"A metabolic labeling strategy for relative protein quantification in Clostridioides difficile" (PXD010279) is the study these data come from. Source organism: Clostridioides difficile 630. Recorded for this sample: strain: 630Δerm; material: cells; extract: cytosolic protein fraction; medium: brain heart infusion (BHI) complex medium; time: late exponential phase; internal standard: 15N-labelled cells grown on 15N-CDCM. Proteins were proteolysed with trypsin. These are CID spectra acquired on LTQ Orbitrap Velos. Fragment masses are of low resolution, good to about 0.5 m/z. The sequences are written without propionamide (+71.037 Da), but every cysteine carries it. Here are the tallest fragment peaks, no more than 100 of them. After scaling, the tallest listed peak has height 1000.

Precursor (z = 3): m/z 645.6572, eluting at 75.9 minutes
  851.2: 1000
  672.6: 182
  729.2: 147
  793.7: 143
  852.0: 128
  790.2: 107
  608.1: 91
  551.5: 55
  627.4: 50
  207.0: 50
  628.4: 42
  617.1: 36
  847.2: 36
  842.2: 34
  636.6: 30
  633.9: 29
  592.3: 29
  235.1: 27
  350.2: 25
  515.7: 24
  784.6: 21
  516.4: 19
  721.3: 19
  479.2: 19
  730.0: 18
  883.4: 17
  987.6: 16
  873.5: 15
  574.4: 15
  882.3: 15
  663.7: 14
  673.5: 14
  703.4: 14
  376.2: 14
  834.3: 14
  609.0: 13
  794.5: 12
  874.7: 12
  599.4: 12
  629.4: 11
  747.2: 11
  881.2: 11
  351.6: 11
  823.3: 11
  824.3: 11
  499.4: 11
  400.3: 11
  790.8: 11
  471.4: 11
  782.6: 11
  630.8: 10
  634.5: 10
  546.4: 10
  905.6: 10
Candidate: SFDELEIANLTHNYLR (confident)
PTMs: none; Precursor error: -1.9 ppm; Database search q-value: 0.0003; Protein: Alpha-mannosidase (CD630_30120, Q184K1); Residues: 740-755; Protein's organism: Clostridioides difficile; Neutral mass: 1933.950 Da; Residues the ladder does not order: S1-F2, N9-R16
Identified fragments:
  851.2 y14²⁺
  672.6 y11²⁺
  729.2 y12²⁺
  793.7 y13²⁺
  608.1 y10²⁺
  551.5 y9²⁺
  592.3 b5
  235.1 b2
  350.2 b3
  515.7 y8²⁺
  784.6 y13-H2O²⁺